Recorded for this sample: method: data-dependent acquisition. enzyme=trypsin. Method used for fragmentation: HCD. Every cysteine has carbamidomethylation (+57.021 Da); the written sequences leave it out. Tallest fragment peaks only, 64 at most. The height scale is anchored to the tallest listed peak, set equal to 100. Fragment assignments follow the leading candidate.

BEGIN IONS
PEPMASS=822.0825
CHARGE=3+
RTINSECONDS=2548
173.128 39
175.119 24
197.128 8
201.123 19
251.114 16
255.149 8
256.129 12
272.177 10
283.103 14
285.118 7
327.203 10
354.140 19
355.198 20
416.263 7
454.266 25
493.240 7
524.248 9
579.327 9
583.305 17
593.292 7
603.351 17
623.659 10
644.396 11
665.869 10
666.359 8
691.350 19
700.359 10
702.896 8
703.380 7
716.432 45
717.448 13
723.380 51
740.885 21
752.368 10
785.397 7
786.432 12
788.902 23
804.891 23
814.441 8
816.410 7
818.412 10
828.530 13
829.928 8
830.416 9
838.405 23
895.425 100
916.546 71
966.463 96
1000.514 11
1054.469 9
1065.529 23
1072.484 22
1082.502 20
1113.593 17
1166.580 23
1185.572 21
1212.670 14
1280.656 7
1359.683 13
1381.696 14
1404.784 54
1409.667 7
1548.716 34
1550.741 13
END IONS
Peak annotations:
175.119	y1
416.263	y3
579.327	y4
666.359	y5
723.380	y6
838.405	y7
895.425	y8
966.463	y9
1065.529	y10
1166.580	y11
256.129	b3
355.198	b4
454.266	b5
583.305	b6
1072.484	b13
1185.572	b14
788.902	y16-NH3 2+
1054.469	b13-H2O
1280.656	b15-H2O
1381.696	b16-H2O
327.203	a4
816.410	parent-NH3 3+
173.128	internal-TV-CO
201.123	internal-TV
Top candidate: PSAVVEGGSSGSGLLTVAGDGSYQLR, 0.99
Modified residues: none
Theoretical neutral mass: 2463.2241 Da
Precursor mass error: +0.6 ppm
Explained intensity: 49%
Bond coverage: 16 of 25
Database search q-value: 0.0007
Precursor neutral mass: 2463.226 Da
Stretches of unproven order: P1-A3, G7-G13, Q24-L25